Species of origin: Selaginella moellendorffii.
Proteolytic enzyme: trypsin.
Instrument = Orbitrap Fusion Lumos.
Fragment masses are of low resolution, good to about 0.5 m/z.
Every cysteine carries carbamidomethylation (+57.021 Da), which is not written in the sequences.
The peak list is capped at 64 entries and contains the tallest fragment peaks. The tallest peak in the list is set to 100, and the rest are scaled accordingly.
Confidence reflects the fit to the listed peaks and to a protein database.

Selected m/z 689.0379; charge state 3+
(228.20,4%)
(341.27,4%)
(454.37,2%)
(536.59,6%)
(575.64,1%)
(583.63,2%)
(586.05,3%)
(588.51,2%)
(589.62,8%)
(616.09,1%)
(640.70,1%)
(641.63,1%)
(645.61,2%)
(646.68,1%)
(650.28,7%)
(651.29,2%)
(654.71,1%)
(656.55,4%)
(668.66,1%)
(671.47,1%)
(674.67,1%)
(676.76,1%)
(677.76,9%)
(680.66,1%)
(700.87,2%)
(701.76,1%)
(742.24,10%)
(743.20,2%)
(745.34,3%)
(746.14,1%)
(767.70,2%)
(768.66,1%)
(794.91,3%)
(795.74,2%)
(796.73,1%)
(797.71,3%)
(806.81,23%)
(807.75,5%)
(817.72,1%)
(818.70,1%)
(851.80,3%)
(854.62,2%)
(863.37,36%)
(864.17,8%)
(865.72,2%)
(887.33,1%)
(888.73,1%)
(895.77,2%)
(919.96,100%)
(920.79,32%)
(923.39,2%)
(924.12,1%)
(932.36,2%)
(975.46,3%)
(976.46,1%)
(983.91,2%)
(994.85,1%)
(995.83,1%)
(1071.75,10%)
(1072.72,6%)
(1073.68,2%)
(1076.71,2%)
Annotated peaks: b2 (228.20); b3 (341.27); y9²⁺ (536.59); b5 (583.63); y10²⁺ (586.05); y13²⁺ (742.24); b7 (767.70); b7 13C (768.66); y14-H2O²⁺ (797.71); y14²⁺ (806.81); y15²⁺ (863.37); b8 (895.77); y16²⁺ (919.96); y17²⁺ (983.91); y9 (1071.75); y9 13C (1072.72)
Candidate: VQLLEIAQVPEEHVGEFK (prob. 90%)
Formula: C94H149N23O29
Mass error: +1.3 ppm
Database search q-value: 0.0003
Measured neutral mass: 2064.092 Da
Residues whose order the peaks leave open: I6-A7, P10-K18